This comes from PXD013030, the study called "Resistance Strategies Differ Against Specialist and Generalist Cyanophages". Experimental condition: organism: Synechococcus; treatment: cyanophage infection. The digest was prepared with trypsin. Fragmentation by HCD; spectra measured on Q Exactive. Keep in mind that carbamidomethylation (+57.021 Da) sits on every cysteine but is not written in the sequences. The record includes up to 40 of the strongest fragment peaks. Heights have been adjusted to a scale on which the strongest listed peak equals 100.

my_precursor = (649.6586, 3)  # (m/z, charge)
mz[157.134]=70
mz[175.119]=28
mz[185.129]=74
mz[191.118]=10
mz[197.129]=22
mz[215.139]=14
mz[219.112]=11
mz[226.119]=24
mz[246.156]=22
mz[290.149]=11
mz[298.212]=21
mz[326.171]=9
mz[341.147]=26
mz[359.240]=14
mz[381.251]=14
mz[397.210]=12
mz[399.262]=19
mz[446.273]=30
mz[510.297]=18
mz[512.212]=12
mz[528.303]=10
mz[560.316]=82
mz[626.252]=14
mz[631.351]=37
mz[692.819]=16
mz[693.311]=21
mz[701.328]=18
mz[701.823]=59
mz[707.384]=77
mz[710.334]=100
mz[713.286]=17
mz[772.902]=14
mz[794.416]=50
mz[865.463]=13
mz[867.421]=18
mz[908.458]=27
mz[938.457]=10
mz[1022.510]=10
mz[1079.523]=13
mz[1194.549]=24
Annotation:
157.134 → a2
175.119 → y1
185.129 → b2
197.129 → internal LT-H2O
215.139 → internal LT
226.119 → internal PQ
246.156 → y2
298.212 → b3
341.147 → internal PQD
359.240 → y3
381.251 → b4-H2O
399.262 → b4
446.273 → y4
510.297 → b5-H2O
512.212 → internal PQDGN
528.303 → b5
560.316 → y5
626.252 → internal PQDGNN
701.328 → y13-H2O++
701.823 → y13-NH3++
707.384 → y6
710.334 → y13++
794.416 → y7
908.458 → y8
938.457 → y17++
1022.510 → y9
1079.523 → y10
1194.549 → y11
Putative peptide: ALLTEPQDGNNSFNSLAR (prob. 0.99)
Modified residues: none; Calculated mass: 1945.9494 Da; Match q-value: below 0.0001; Neutral mass: 1945.954 Da